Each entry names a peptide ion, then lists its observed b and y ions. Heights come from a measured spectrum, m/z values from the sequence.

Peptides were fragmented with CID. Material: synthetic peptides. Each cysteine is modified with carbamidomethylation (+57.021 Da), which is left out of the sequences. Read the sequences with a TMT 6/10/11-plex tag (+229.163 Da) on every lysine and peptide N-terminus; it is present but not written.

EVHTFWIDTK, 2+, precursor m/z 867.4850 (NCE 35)
359.21[28%] b1
376.28[22%] y1
446.26[3%] y5 2+
458.28[36%] b2
477.32[100%] y2
519.79[2%] y6 2+
570.32[1%] y7 2+
571.81[1%] b7 2+
592.35[32%] y3
595.34[27%] b3
629.33[5%] b8 2+
638.85[4%] y8 2+
679.85[9%] b9 2+
688.38[2%] y9 2+
696.39[22%] b4
705.43[28%] y4
843.46[26%] b5
891.51[44%] y5
1029.54[25%] b6
1038.58[41%] y6
1139.63[32%] y7
1142.62[18%] b7
1257.65[76%] b8
1276.69[29%] y8
1358.69[5%] b9
1375.76[15%] y9

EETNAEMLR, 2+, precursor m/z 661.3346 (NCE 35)
359.21[23%] b1
419.24[38%] y3
488.26[31%] b2
589.30[15%] b3
619.32[15%] y5
703.35[23%] b4
733.37[8%] y6
774.38[31%] b5
834.41[38%] y7
903.43[100%] b6
963.46[31%] y8
1034.47[54%] b7
1147.55[31%] b8

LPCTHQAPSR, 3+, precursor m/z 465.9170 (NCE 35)
175.12[17%] y1
180.11[1%] y3 2+
262.15[3%] y2
279.65[2%] y5 2+
343.25[18%] b1
348.18[26%] y6 2+
359.20[36%] y3
398.71[11%] y7 2+
419.73[42%] b5 2+
430.24[100%] y4
440.31[16%] b2
478.72[7%] y8 2+
483.76[56%] b6 2+
519.27[50%] b7 2+
527.25[25%] y9 2+
558.30[89%] y5
567.80[10%] b8 2+
600.34[18%] b3
611.32[20%] b9 2+
695.36[16%] y6
701.39[43%] b4
796.41[4%] y7
838.44[8%] b5

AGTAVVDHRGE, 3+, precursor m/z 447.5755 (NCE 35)
205.08[2%] y2
249.62[35%] y4 2+
301.21[1%] b1
307.14[22%] y5 2+
356.67[63%] y6 2+
358.23[5%] b2
361.18[12%] y3
406.21[19%] y7 2+
459.28[6%] b3
490.77[7%] b8 2+
492.25[2%] y9 2+
498.24[49%] y4
520.76[2%] y10 2+
530.31[85%] b4
568.82[2%] b9 2+
597.33[3%] b10 2+
613.27[73%] y5
629.38[100%] b5
712.34[43%] y6
728.45[9%] b6
811.41[1%] y7
843.48[10%] b7

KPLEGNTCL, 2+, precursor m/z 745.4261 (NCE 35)
292.13[6%] y2
393.18[3%] y3
463.81[36%] b4 2+
492.32[5%] b5 2+
549.34[27%] b6 2+
564.24[3%] y5
587.43[98%] b1
599.86[56%] b7 2+
679.88[100%] b8 2+
684.48[1%] b2
693.29[3%] y6
797.56[10%] b3
903.42[58%] y8
926.61[18%] b4
983.63[5%] b5
1097.67[14%] b6
1198.72[12%] b7

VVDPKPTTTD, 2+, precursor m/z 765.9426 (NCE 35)
329.24[10%] b1
428.31[7%] b2
446.25[2%] y6 2+
499.33[11%] b5 2+
534.24[5%] y5
543.33[100%] b3
598.38[5%] b7 2+
601.83[4%] y9 2+
640.39[5%] b4
648.90[8%] b8 2+
699.42[21%] b9 2+
891.50[2%] y6
988.55[85%] y7
997.64[5%] b5
1103.58[4%] y8
1202.65[6%] y9

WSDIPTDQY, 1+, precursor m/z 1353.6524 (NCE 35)
416.25[3%] b1
503.28[4%] b2
618.31[98%] b3
623.27[7%] y5
731.39[71%] b4
736.35[3%] y6
828.45[2%] b5
929.49[5%] b6
1044.52[100%] b7
1172.58[21%] b8

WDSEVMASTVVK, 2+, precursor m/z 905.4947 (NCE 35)
376.28[67%] y1
416.25[17%] b1
417.27[3%] y6 2+
475.34[48%] y2
531.28[100%] b2
532.32[18%] y8 2+
574.41[22%] y3
618.31[20%] b3
675.46[22%] y4
697.87[2%] y11 2+
747.35[85%] b4
762.49[56%] y5
833.53[53%] y6
846.42[87%] b5
964.57[78%] y7
977.46[60%] b6
1048.50[49%] b7
1063.64[52%] y8
1135.53[21%] b8
1192.68[16%] y9
1236.58[8%] b9
1279.71[88%] y10
1335.65[13%] b10
1394.74[31%] y11
1434.71[36%] b11

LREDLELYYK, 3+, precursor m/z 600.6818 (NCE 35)
250.18[3%] b2 2+
270.17[1%] y2 2+
314.70[6%] b3 2+
343.25[4%] b1
351.70[1%] y3 2+
372.22[100%] b4 2+
376.28[26%] y1
428.76[8%] b5 2+
493.28[70%] b6 2+
539.34[61%] y2
549.82[34%] b7 2+
586.82[4%] y7 2+
628.40[2%] b3
631.35[25%] b8 2+
702.40[32%] y3
712.88[14%] b9 2+
743.42[2%] b4
815.49[18%] y4
856.51[1%] b5
944.53[4%] y5
985.55[6%] b6
1057.61[21%] y6
1098.64[6%] b7
1261.70[2%] b8

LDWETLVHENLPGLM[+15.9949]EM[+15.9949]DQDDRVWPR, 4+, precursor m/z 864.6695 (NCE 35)
343.25[2%] b1
357.21[15%] y5 2+
414.73[12%] y6 2+
458.28[12%] b2
536.27[18%] y8 2+
557.32[2%] y4
593.93[2%] y14 3+
612.33[22%] b8 2+
667.30[5%] y10 2+
676.86[43%] b9 2+
701.99[2%] y17 3+
713.42[8%] y5
731.82[5%] y11 2+
733.88[50%] b10 2+
745.01[2%] y18 3+
773.40[20%] b4
790.42[100%] b11 2+
805.34[2%] y12 2+
823.71[15%] y20 3+
828.45[20%] y6
838.95[22%] b12 2+
867.46[2%] b13 2+
874.45[20%] b5
890.39[2%] y14 2+
895.09[10%] y22 3+
924.00[5%] b14 2+
938.92[70%] y15 2+
987.53[20%] b6
995.46[8%] y16 2+
997.52[5%] b15 2+
1000.13[15%] y24 3+
1052.48[30%] y17 2+
1062.04[10%] b16 2+
1071.53[5%] y8
1086.60[45%] b7
1094.52[2%] b25 3+
1117.00[27%] y18 2+
1185.53[32%] y19 2+
1186.56[12%] y9
1193.07[8%] b18 2+
1235.07[5%] y20 2+
1314.61[5%] b20 2+
1372.13[10%] b21 2+

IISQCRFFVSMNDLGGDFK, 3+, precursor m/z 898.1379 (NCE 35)
343.25[11%] b1
376.28[13%] y1
456.34[6%] b2
490.77[1%] y7 2+
494.28[4%] b6 2+
523.34[55%] y2
543.37[4%] b3
567.82[3%] b7 2+
638.37[4%] y3
641.35[5%] b8 2+
671.43[4%] b4
690.89[10%] b9 2+
695.39[8%] y4
706.36[2%] y11 2+
734.40[6%] b10 2+
752.41[28%] y5
779.89[1%] y12 2+
799.92[7%] b11 2+
831.46[4%] b5
853.43[7%] y13 2+
856.94[9%] b12 2+
865.50[59%] y6
914.46[100%] b13 2+
931.48[2%] y14 2+
971.00[11%] b14 2+
980.53[7%] y7
987.56[2%] b6
999.51[10%] b15 2+
1011.49[2%] y15 2+
1028.02[3%] b16 2+
1075.52[2%] y16 2+
1085.53[71%] b17 2+
1094.57[7%] y8
1119.04[14%] y17 2+
1134.63[1%] b7
1159.07[5%] b18 2+
1175.58[26%] y18 2+
1225.61[4%] y9
1281.70[2%] b8
1312.64[7%] y10
1380.77[5%] b9
1411.71[1%] y11
1467.80[2%] b10
1558.78[1%] y12
1598.84[2%] b11
1827.91[2%] b13